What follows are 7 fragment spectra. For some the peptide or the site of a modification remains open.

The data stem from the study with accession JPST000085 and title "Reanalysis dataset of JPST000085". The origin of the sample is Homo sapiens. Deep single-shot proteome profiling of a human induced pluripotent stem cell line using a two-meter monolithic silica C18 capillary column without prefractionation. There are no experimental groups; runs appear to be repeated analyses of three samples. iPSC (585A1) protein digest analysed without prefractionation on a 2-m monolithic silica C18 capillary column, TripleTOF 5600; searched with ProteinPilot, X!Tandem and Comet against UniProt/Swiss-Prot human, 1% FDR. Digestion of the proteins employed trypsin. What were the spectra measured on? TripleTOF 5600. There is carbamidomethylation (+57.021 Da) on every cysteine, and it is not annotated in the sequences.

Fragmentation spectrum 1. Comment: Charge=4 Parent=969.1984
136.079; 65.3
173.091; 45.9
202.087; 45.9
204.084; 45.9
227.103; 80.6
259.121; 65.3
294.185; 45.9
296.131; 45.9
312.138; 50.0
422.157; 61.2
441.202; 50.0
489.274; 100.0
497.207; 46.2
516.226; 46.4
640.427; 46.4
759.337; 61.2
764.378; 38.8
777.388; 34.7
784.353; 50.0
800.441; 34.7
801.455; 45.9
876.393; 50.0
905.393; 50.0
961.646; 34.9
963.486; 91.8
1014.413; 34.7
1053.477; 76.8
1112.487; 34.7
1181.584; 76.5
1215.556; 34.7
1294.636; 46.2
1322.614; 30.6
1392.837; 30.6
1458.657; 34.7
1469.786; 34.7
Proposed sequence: KSPLTICYPEYAGSNTYEEAAAYIQCQFEDLNK (60%) / other (40%)
Marked peaks:
136.079; 65.3 n/a
173.091; 45.9 n/a
202.087; 45.9 n/a
204.084; 45.9 n/a
227.103; 80.6 n/a
259.121; 65.3 n/a
294.185; 45.9 n/a
296.131; 45.9 n/a
312.138; 50.0 n/a
422.157; 61.2 n/a
441.202; 50.0 n/a
489.274; 100.0 y4
497.207; 46.2 n/a
516.226; 46.4 n/a
640.427; 46.4 n/a
759.337; 61.2 n/a
764.378; 38.8 n/a
777.388; 34.7 n/a
784.353; 50.0 n/a
800.441; 34.7 b7
801.455; 45.9 n/a
876.393; 50.0 y7-NH3
905.393; 50.0 n/a
961.646; 34.9 n/a
963.486; 91.8 b8
1014.413; 34.7 n/a
1053.477; 76.8 y8
1112.487; 34.7 n/a
1181.584; 76.5 n/a
1215.556; 34.7 n/a
1294.636; 46.2 n/a
1322.614; 30.6 n/a
1392.837; 30.6 n/a
1458.657; 34.7 n/a
1469.786; 34.7 n/a

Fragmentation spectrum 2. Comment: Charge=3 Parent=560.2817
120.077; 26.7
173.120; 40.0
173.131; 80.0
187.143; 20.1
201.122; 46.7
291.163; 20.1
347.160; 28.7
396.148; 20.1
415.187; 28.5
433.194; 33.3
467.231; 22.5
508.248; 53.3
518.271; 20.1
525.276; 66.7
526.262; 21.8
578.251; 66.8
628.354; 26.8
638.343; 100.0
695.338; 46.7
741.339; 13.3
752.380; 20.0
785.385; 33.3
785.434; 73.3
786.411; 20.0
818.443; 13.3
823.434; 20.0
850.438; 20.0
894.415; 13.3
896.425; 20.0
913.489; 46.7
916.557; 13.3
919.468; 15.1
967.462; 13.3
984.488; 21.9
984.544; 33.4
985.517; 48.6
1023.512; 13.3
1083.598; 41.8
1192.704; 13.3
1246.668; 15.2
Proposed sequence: SIMTYVAQFLQYSK (99%)
Formula: C78H119N17O22S
Calculated monoisotopic mass: 1677.8436 Da
Protein: Nesprin-2 (SYNE2, Q8WXH0)
Taxon: Homo sapiens
Residues whose order the peaks leave open: S1-I2, M3-T4, Q11-K14
Marked peaks:
120.077; 26.7 n/a
173.120; 40.0 n/a
173.131; 80.0 a2
187.143; 20.1 n/a
201.122; 46.7 b2
291.163; 20.1 n/a
347.160; 28.7 n/a
396.148; 20.1 n/a
415.187; 28.5 n/a
433.194; 33.3 n/a
467.231; 22.5 n/a
508.248; 53.3 y4-NH3
518.271; 20.1 n/a
525.276; 66.7 y4
526.262; 21.8 n/a
578.251; 66.8 n/a
628.354; 26.8 n/a
638.343; 100.0 y5
695.338; 46.7 b6
741.339; 13.3 n/a
752.380; 20.0 n/a
785.385; 33.3 n/a
785.434; 73.3 y6
786.411; 20.0 n/a
818.443; 13.3 n/a
823.434; 20.0 n/a
850.438; 20.0 n/a
894.415; 13.3 n/a
896.425; 20.0 n/a
913.489; 46.7 y7
916.557; 13.3 n/a
919.468; 15.1 n/a
967.462; 13.3 n/a
984.488; 21.9 n/a
984.544; 33.4 y8
985.517; 48.6 n/a
1023.512; 13.3 b9-H2O
1083.598; 41.8 y9
1192.704; 13.3 n/a
1246.668; 15.2 y10

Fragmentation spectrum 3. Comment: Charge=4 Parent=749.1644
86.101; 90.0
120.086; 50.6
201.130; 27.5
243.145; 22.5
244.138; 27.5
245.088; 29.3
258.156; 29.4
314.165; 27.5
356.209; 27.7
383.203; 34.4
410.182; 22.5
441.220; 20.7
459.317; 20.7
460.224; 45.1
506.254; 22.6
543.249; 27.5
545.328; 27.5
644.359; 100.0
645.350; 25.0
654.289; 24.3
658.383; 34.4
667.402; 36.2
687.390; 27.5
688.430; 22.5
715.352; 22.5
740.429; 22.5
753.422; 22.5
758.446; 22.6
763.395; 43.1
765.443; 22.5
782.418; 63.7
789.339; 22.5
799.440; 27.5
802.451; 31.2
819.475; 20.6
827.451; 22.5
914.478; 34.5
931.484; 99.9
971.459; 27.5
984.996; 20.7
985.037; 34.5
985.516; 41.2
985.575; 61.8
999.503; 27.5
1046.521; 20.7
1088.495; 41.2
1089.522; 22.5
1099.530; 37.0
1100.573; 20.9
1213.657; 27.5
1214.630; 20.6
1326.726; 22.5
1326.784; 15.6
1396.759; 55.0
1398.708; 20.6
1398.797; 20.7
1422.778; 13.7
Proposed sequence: EEGILGSILLPSFQIALLTSEDHINRK (60%) / other (40%)
Marked peaks:
86.101; 90.0 n/a
120.086; 50.6 n/a
201.130; 27.5 n/a
243.145; 22.5 n/a
244.138; 27.5 n/a
245.088; 29.3 n/a
258.156; 29.4 n/a
314.165; 27.5 n/a
356.209; 27.7 n/a
383.203; 34.4 y6-NH3(2+)
410.182; 22.5 n/a
441.220; 20.7 n/a
459.317; 20.7 n/a
460.224; 45.1 n/a
506.254; 22.6 n/a
543.249; 27.5 n/a
545.328; 27.5 n/a
644.359; 100.0 n/a
645.350; 25.0 n/a
654.289; 24.3 n/a
658.383; 34.4 n/a
667.402; 36.2 y5
687.390; 27.5 n/a
688.430; 22.5 n/a
715.352; 22.5 n/a
740.429; 22.5 n/a
753.422; 22.5 n/a
758.446; 22.6 n/a
763.395; 43.1 n/a
765.443; 22.5 n/a
782.418; 63.7 y6
789.339; 22.5 n/a
799.440; 27.5 n/a
802.451; 31.2 n/a
819.475; 20.6 n/a
827.451; 22.5 n/a
914.478; 34.5 n/a
931.484; 99.9 n/a
971.459; 27.5 n/a
984.996; 20.7 n/a
985.037; 34.5 y17(2+)
985.516; 41.2 n/a
985.575; 61.8 n/a
999.503; 27.5 n/a
1046.521; 20.7 n/a
1088.495; 41.2 n/a
1089.522; 22.5 n/a
1099.530; 37.0 y9
1100.573; 20.9 n/a
1213.657; 27.5 n/a
1214.630; 20.6 n/a
1326.726; 22.5 n/a
1326.784; 15.6 n/a
1396.759; 55.0 y12
1398.708; 20.6 n/a
1398.797; 20.7 n/a
1422.778; 13.7 n/a

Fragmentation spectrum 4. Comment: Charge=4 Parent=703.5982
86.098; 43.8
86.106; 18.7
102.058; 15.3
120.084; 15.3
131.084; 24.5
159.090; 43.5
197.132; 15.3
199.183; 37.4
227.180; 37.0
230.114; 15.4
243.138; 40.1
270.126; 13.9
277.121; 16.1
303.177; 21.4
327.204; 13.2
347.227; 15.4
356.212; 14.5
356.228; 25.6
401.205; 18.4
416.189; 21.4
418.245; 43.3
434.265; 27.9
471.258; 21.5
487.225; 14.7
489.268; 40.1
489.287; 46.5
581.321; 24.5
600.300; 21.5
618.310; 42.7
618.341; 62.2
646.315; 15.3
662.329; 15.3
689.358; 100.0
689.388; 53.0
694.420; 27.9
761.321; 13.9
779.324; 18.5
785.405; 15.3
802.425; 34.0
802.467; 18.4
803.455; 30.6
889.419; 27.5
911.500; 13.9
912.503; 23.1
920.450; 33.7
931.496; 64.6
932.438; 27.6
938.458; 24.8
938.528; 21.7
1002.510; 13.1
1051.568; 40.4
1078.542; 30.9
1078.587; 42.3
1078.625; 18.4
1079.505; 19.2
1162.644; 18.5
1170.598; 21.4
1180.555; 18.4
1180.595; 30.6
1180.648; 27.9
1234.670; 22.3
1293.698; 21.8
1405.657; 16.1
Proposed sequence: SAAPGSLGYQWLSDGSGVFEIAEASGVR (90%)
Formula: C124H187N33O42
Calculated monoisotopic mass: 2810.3511 Da
Protein: Heat shock protein 75 kDa, mitochondrial (TRAP1, Q12931)
Taxon: Homo sapiens
Residues whose order the peaks leave open: S1-A3, P4-Q10, W11-V18, E20-I21, S25-R28
Marked peaks:
86.098; 43.8 immonium L/I
86.106; 18.7 n/a
102.058; 15.3 n/a
120.084; 15.3 n/a
131.084; 24.5 a2
159.090; 43.5 immonium W
197.132; 15.3 n/a
199.183; 37.4 n/a
227.180; 37.0 n/a
230.114; 15.4 b3
243.138; 40.1 n/a
270.126; 13.9 n/a
277.121; 16.1 n/a
303.177; 21.4 n/a
327.204; 13.2 n/a
347.227; 15.4 n/a
356.212; 14.5 n/a
356.228; 25.6 n/a
401.205; 18.4 n/a
416.189; 21.4 n/a
418.245; 43.3 y4
434.265; 27.9 n/a
471.258; 21.5 n/a
487.225; 14.7 n/a
489.268; 40.1 internal VFEI
489.287; 46.5 y5
581.321; 24.5 n/a
600.300; 21.5 y6-H2O
618.310; 42.7 y6
618.341; 62.2 n/a
646.315; 15.3 y25(4+)
662.329; 15.3 n/a
689.358; 100.0 y7
689.388; 53.0 n/a
694.420; 27.9 n/a
761.321; 13.9 n/a
779.324; 18.5 n/a
785.405; 15.3 y8-NH3
802.425; 34.0 n/a
802.467; 18.4 n/a
803.455; 30.6 n/a
889.419; 27.5 n/a
911.500; 13.9 n/a
912.503; 23.1 n/a
920.450; 33.7 n/a
931.496; 64.6 y9
932.438; 27.6 b10
938.458; 24.8 n/a
938.528; 21.7 n/a
1002.510; 13.1 n/a
1051.568; 40.4 n/a
1078.542; 30.9 y10
1078.587; 42.3 n/a
1078.625; 18.4 n/a
1079.505; 19.2 n/a
1162.644; 18.5 n/a
1170.598; 21.4 n/a
1180.555; 18.4 n/a
1180.595; 30.6 n/a
1180.648; 27.9 n/a
1234.670; 22.3 n/a
1293.698; 21.8 n/a
1405.657; 16.1 n/a

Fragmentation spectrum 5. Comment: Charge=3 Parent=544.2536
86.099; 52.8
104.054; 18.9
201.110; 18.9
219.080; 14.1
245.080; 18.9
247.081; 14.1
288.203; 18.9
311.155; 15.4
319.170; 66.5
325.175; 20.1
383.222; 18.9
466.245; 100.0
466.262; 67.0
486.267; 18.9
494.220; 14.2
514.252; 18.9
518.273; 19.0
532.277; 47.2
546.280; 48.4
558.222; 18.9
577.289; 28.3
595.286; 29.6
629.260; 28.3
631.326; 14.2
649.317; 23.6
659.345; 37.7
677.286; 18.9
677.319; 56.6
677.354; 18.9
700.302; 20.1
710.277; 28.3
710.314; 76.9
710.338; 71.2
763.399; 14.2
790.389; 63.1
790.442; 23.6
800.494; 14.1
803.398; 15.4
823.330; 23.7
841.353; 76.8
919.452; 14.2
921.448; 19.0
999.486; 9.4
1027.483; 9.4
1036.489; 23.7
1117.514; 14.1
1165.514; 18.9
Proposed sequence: MPVWYIMDEFGSR (99%)
Formula: C75H107N17O20S2
Calculated monoisotopic mass: 1629.7320 Da
Protein: Tubulin--tyrosine ligase-like protein 12 (TTLL12, Q14166)
Taxon: Homo sapiens
Residues whose order the peaks leave open: M1-W4, G11-R13
Marked peaks:
86.099; 52.8 immonium L/I
104.054; 18.9 immonium M
201.110; 18.9 a2
219.080; 14.1 n/a
245.080; 18.9 internal DE
247.081; 14.1 n/a
288.203; 18.9 n/a
311.155; 15.4 n/a
319.170; 66.5 y3
325.175; 20.1 n/a
383.222; 18.9 n/a
466.245; 100.0 y4
466.262; 67.0 n/a
486.267; 18.9 n/a
494.220; 14.2 n/a
514.252; 18.9 b4
518.273; 19.0 n/a
532.277; 47.2 n/a
546.280; 48.4 n/a
558.222; 18.9 n/a
577.289; 28.3 n/a
595.286; 29.6 y5
629.260; 28.3 n/a
631.326; 14.2 n/a
649.317; 23.6 a5
659.345; 37.7 n/a
677.286; 18.9 n/a
677.319; 56.6 b5
677.354; 18.9 n/a
700.302; 20.1 n/a
710.277; 28.3 n/a
710.314; 76.9 y6
710.338; 71.2 n/a
763.399; 14.2 n/a
790.389; 63.1 b6
790.442; 23.6 n/a
800.494; 14.1 n/a
803.398; 15.4 n/a
823.330; 23.7 y7-H2O
841.353; 76.8 y7
919.452; 14.2 n/a
921.448; 19.0 b7
999.486; 9.4 n/a
1027.483; 9.4 n/a
1036.489; 23.7 b8
1117.514; 14.1 y9
1165.514; 18.9 b9

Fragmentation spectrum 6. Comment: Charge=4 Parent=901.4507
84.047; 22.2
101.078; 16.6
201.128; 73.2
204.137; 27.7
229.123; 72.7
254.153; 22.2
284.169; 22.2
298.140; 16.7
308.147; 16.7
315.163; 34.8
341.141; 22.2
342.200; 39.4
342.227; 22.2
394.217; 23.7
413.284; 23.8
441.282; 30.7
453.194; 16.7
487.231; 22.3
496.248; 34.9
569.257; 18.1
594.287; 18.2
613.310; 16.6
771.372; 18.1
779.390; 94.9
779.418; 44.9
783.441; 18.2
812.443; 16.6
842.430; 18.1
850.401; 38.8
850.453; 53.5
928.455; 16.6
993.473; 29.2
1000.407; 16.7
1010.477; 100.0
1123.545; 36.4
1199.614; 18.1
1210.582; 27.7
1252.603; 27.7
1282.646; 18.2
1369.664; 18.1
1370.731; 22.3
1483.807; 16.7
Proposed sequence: DLLVAAEAFSELNHLSPVQGTEASLCAPSVYEGK (60%) / other (40%)
Marked peaks:
84.047; 22.2 n/a
101.078; 16.6 n/a
201.128; 73.2 n/a
204.137; 27.7 y2
229.123; 72.7 n/a
254.153; 22.2 n/a
284.169; 22.2 n/a
298.140; 16.7 n/a
308.147; 16.7 n/a
315.163; 34.8 y3-H2O
341.141; 22.2 n/a
342.200; 39.4 b3
342.227; 22.2 n/a
394.217; 23.7 n/a
413.284; 23.8 n/a
441.282; 30.7 n/a
453.194; 16.7 n/a
487.231; 22.3 n/a
496.248; 34.9 y4
569.257; 18.1 n/a
594.287; 18.2 n/a
613.310; 16.6 n/a
771.372; 18.1 n/a
779.390; 94.9 y7
779.418; 44.9 n/a
783.441; 18.2 n/a
812.443; 16.6 n/a
842.430; 18.1 n/a
850.401; 38.8 n/a
850.453; 53.5 n/a
928.455; 16.6 n/a
993.473; 29.2 n/a
1000.407; 16.7 n/a
1010.477; 100.0 y9
1123.545; 36.4 y10
1199.614; 18.1 n/a
1210.582; 27.7 y11
1252.603; 27.7 n/a
1282.646; 18.2 n/a
1369.664; 18.1 n/a
1370.731; 22.3 n/a
1483.807; 16.7 n/a

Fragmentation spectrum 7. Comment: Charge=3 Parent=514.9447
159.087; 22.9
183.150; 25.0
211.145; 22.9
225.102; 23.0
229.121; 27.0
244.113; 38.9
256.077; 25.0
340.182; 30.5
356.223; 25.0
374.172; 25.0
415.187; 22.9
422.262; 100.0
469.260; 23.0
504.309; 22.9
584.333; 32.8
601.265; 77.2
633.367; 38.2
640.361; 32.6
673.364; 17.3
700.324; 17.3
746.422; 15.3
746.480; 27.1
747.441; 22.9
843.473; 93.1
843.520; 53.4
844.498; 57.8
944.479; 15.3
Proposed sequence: LDEGWVPLEIMIK (90%)
Formula: C72H115N15O20S
Calculated monoisotopic mass: 1541.8164 Da
Protein: Lupus La protein (SSB, P05455)
Taxon: Homo sapiens
Residues whose order the peaks leave open: L1-D2, E3-G4, P7-L8, E9-K13
Marked peaks:
159.087; 22.9 n/a
183.150; 25.0 n/a
211.145; 22.9 n/a
225.102; 23.0 n/a
229.121; 27.0 b2
244.113; 38.9 n/a
256.077; 25.0 n/a
340.182; 30.5 n/a
356.223; 25.0 internal LEI
374.172; 25.0 n/a
415.187; 22.9 b4
422.262; 100.0 y7(2+)
469.260; 23.0 n/a
504.309; 22.9 n/a
584.333; 32.8 y10-H2O(2+)
601.265; 77.2 b5
633.367; 38.2 y5
640.361; 32.6 n/a
673.364; 17.3 n/a
700.324; 17.3 b6
746.422; 15.3 n/a
746.480; 27.1 n/a
747.441; 22.9 n/a
843.473; 93.1 n/a
843.520; 53.4 y7
844.498; 57.8 n/a
944.479; 15.3 n/a